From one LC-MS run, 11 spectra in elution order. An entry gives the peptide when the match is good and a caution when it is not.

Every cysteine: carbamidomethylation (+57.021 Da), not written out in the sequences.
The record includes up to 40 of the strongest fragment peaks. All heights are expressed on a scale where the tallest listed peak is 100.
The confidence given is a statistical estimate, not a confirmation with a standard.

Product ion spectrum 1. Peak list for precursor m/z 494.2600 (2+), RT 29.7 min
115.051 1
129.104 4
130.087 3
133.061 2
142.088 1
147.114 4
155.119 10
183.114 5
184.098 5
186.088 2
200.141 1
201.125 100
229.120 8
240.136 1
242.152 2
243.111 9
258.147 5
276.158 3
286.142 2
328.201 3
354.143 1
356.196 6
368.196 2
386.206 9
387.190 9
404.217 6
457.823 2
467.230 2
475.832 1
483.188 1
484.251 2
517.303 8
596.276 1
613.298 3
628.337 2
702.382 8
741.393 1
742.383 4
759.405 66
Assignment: N[+0.9840]IGGQIQEK
Estimated confidence: 99%
Error: +2.2 ppm
Protein's organism: Homo sapiens
Order not shown by the fragments: N1-I2, G4-Q5
Explained peaks: 147.114: y1, 276.158: y2, 404.217: y3, 517.303: y4, 702.382: y6, 759.405: y7, 229.120: b2, 286.142: b3, 129.104: y1-H2O, 130.087: y1-NH3, 386.206: y3-H2O, 387.190: y3-NH3, 628.337: y5-NH3, 741.393: y7-H2O, 742.383: y7-NH3, 201.125: a2, 258.147: a3, 115.051: int. GG, 186.088: int. GQ, 242.152: int. QI, 243.111: int. GGQ, 356.196: int. IGGQ

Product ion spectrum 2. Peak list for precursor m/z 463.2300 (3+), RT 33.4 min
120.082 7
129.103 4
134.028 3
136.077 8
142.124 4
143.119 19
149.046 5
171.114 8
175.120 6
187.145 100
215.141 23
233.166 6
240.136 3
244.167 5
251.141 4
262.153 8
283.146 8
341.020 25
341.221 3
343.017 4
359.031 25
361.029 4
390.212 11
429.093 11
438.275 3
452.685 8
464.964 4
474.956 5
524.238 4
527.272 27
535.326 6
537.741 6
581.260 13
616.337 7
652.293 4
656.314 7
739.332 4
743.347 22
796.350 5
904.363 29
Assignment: TLVGICSEHQSR with an M+1 precursor
Estimated confidence: 80%
Competing matches: TLVGICSEHQ[+0.9840]SR (5%)
Either deamidation, or the instrument picked a heavier isotope.
Protein's organism: Homo sapiens
Explained peaks, assuming the first: 175.120: y1, 262.153: y2, 390.212: y3, 527.272: y4, 656.314: y5, 743.347: y6, 215.141: b2, 187.145: a2, 143.119: int. GI-CO, 171.114: int. GI

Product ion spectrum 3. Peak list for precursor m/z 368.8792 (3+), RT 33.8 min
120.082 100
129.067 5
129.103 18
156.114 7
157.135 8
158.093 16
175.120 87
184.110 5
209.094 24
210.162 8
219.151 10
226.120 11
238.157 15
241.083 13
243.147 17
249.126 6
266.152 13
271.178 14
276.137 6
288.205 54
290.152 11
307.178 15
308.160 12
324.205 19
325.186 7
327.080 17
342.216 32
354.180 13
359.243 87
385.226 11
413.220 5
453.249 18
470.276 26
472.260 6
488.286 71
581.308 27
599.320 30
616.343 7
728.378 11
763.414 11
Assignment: NKVFQEALR
Estimated confidence: 99%
Error: +6.4 ppm
Protein's organism: Homo sapiens
Order not shown by the fragments: N1-K2
Explained peaks: 175.120: y1, 288.205: y2, 359.243: y3, 488.286: y4, 616.343: y5, 763.414: y6, 243.147: b2, 342.216: b3, 158.093: y1-NH3, 271.178: y2-NH3, 470.276: y4-H2O, 599.320: y5-NH3, 226.120: b2-NH3, 324.205: b3-H2O, 325.186: b3-NH3, 472.260: b4-NH3, 728.378: b6-H2O, 276.137: int. FQ, 120.082: Imm-F

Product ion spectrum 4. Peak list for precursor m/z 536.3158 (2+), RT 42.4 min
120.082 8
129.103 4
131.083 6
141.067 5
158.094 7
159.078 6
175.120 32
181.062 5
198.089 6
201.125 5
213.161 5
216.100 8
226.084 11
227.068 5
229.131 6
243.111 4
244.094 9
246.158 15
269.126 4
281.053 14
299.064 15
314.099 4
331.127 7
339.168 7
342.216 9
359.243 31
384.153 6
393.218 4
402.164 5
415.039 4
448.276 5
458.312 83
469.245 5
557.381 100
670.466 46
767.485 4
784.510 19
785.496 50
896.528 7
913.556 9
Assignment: ASQN[+0.9840]LVVLAR
Estimated confidence: 95%
Error: +8.1 ppm
Protein's organism: Homo sapiens
Order not shown by the fragments: A1-S2
Explained peaks: 175.120: y1, 246.158: y2, 359.243: y3, 458.312: y4, 557.381: y5, 670.466: y6, 785.496: y7, 913.556: y8, 159.078: b2, 402.164: b4, 158.094: y1-NH3, 229.131: y2-NH3, 342.216: y3-NH3, 896.528: y8-NH3, 141.067: b2-H2O, 269.126: b3-H2O, 384.153: b4-H2O, 131.083: a2, 198.089: int. SQ-H2O, 213.161: int. LV, 216.100: int. SQ, 244.094: int. QN[+0.9840], 331.127: int. SQN[+0.9840]

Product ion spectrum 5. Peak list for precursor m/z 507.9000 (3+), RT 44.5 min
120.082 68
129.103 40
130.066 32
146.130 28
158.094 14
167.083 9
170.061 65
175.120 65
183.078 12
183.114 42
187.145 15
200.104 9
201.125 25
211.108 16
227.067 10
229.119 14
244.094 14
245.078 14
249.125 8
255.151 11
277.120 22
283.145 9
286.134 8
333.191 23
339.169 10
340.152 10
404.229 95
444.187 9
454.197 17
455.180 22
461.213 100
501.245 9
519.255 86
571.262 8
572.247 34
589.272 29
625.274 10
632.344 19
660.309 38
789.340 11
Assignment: EVQ[+0.9840]DLFEAQGNDR
Estimated confidence: 90%
Competing matches: EVQDLFEAQGNDR with an M+1 precursor (10%)
Either deamidation, or the instrument picked a heavier isotope.
Error: +2.5 ppm
Protein's organism: Homo sapiens
Order not shown by the fragments: E1-V2, Q3-E7, G10-D12
Explained peaks, assuming the first: 175.120: y1, 461.213: y4, 589.272: y5, 660.309: y6, 229.119: b2, 158.094: y1-NH3, 444.187: y4-NH3, 571.262: y5-H2O, 572.247: y5-NH3, 286.134: y5-H2O(2+), 211.108: b2-H2O, 340.152: b3-H2O, 455.180: b4-H2O, 201.125: a2, 200.104: int. AQ, 245.078: int. Q[+0.9840]D, 249.125: int. FE-CO, 277.120: int. FE, 120.082: Imm-F

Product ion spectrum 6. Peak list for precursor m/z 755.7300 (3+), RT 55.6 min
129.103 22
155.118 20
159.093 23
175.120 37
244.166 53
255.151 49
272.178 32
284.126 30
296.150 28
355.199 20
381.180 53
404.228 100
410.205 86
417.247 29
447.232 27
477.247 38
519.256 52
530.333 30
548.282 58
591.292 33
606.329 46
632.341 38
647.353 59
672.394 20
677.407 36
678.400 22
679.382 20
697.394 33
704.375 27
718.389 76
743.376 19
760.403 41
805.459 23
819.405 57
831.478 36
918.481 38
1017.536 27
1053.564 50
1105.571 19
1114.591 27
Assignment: [+42.0106]-ILEVGGSLQDPPGELAVTANSR
Estimated confidence: 90%
Error: +1.5 ppm
Protein's organism: Homo sapiens
Order not shown by the fragments: I1-D10, G13-E14, A19-S21
Explained peaks: 175.120: y1, 447.232: y4, 548.282: y5, 647.353: y6, 718.389: y7, 831.478: y8, 1017.536: y10, 1114.591: y11, 606.329: y12(2+), 819.405: y16-NH3(2+), 284.126: int. PGE, 381.180: int. PPGE

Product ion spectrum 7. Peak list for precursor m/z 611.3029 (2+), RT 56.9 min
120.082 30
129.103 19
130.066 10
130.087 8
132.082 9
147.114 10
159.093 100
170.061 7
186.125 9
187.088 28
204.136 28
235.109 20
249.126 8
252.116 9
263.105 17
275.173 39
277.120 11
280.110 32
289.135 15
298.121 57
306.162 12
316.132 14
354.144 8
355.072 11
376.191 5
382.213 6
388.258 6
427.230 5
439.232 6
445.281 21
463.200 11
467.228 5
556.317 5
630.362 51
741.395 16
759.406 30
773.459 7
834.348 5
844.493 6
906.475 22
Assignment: [+42.0106]-SWFEGQGLAGK
Estimated confidence: 99%
Error: +7.1 ppm
Protein's organism: Homo sapiens
Order not shown by the fragments: S1-W2, G5-Q6
Explained peaks: 147.114: y1, 204.136: y2, 275.173: y3, 388.258: y4, 445.281: y5, 630.362: y7, 759.406: y8, 906.475: y9, 316.132: b2, 463.200: b3, 834.348: b7, 129.103: y1-H2O, 130.087: y1-NH3, 186.125: y2-H2O, 556.317: y6-NH3, 741.395: y8-H2O, 298.121: b2-H2O, 249.126: int. FE-CO, 277.120: int. FE, 120.082: Imm-F, 159.093: Imm-W

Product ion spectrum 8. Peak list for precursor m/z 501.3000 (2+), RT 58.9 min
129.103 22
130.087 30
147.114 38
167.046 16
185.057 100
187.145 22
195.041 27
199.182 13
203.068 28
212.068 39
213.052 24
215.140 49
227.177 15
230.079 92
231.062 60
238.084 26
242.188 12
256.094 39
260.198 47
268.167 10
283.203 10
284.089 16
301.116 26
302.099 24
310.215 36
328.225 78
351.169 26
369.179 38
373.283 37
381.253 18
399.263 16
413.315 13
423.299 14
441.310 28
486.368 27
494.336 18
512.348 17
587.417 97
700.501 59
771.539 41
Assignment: DN[+0.9840]ALTLLIK
Estimated confidence: 98%
Error: +5.0 ppm
Protein's organism: Homo sapiens
Order not shown by the fragments: D1-N2
Explained peaks: 147.114: y1, 260.198: y2, 373.283: y3, 486.368: y4, 587.417: y5, 700.501: y6, 771.539: y7, 231.062: b2, 302.099: b3, 129.103: y1-H2O, 130.087: y1-NH3, 242.188: y2-H2O, 213.052: b2-H2O, 284.089: b3-H2O, 203.068: a2, 310.215: int. LTL-H2O, 328.225: int. LTL, 399.263: int. ALTL, 441.310: int. LTLL

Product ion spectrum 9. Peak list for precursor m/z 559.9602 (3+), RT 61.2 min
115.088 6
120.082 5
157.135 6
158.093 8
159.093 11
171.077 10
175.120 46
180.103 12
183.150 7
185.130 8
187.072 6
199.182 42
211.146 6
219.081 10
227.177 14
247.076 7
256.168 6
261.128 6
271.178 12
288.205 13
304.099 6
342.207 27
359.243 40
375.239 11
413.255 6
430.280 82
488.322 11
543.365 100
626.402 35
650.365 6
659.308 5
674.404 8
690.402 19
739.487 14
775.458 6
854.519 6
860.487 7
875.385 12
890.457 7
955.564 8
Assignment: LLDMGETDLM[+15.9949]LAALR
Estimated confidence: 98%
Error: +6.6 ppm
Protein's organism: Homo sapiens
Order not shown by the fragments: M4-E6, T7-D8
Explained peaks: 175.120: y1, 288.205: y2, 359.243: y3, 430.280: y4, 543.365: y5, 690.402: y6, 227.177: b2, 342.207: b3, 659.308: b6, 875.385: b8, 158.093: y1-NH3, 271.178: y2-NH3, 413.255: y4-NH3, 626.402: y6-CH4SO, 739.487: y7-CH4SO, 854.519: y8-CH4SO, 955.564: y9-CH4SO, 199.182: a2, 157.135: int. LA-CO, 185.130: int. LA, 187.072: int. GE, 219.081: int. DM-CO, 247.076: int. DM, 256.168: int. LAA, 261.128: int. LM[+15.9949], 304.099: int. DMG

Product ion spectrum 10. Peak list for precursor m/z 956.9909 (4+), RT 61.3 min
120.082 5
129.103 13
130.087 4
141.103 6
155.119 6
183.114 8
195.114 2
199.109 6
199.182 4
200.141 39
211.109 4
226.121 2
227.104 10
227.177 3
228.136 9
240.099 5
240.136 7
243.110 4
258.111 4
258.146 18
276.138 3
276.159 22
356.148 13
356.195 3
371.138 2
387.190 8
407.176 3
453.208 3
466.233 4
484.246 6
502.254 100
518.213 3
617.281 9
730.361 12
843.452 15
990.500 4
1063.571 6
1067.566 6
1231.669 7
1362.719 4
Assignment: NIGGQIQEKVRYMSSTDAKVEQMFQILLDPEEK
Estimated confidence: 90%
Error: +5.8 ppm
Protein's organism: Homo sapiens
Order not shown by the fragments: N1-I2, G3-S15, T16-Q22, F24-I26, P30-E31, E32-K33
Explained peaks: 276.159: y2, 502.254: y4, 617.281: y5, 730.361: y6, 843.452: y7, 1231.669: y10, 1362.719: y11, 1067.566: y18(2+), 228.136: b2, 129.103: y1-H2O, 130.087: y1-NH3, 258.146: y2-H2O, 387.190: y3-H2O, 484.246: y4-H2O, 211.109: b2-NH3, 453.208: b5-NH3, 200.141: a2, 199.109: int. PE-CO, 199.182: int. IL-CO, 227.104: int. PE, 227.177: int. IL, 240.099: int. QE-H2O, 243.110: int. GGQ, 258.111: int. QE, 276.138: int. FQ, 356.148: int. PEE, 356.195: int. IGGQ, 407.176: int. QMF, 120.082: Imm-F

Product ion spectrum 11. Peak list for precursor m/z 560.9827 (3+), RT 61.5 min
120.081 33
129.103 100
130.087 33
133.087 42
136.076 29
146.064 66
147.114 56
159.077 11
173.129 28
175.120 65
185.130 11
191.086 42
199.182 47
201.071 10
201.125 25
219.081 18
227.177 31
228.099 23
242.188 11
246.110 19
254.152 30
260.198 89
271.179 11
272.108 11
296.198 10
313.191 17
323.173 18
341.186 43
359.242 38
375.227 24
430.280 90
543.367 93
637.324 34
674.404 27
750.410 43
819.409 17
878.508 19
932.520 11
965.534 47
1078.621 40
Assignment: MSASILLSKLFDDLK
Estimated confidence: 99%
Error: +5.6 ppm
Protein's organism: Homo sapiens
Order not shown by the fragments: M1-S2, A3-L6, F11-D12
Explained peaks: 147.114: y1, 260.198: y2, 375.227: y3, 637.324: y5, 750.410: y6, 878.508: y7, 965.534: y8, 1078.621: y9, 219.081: b2, 129.103: y1-H2O, 130.087: y1-NH3, 242.188: y2-H2O, 201.071: b2-H2O, 272.108: b3-H2O, 191.086: a2, 228.099: int. SAS-H2O, 246.110: int. SAS, 120.081: Imm-F

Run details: The biological material was derived from Homo sapiens. Proteolytic enzyme: trypsin. Dissociation method: HCD.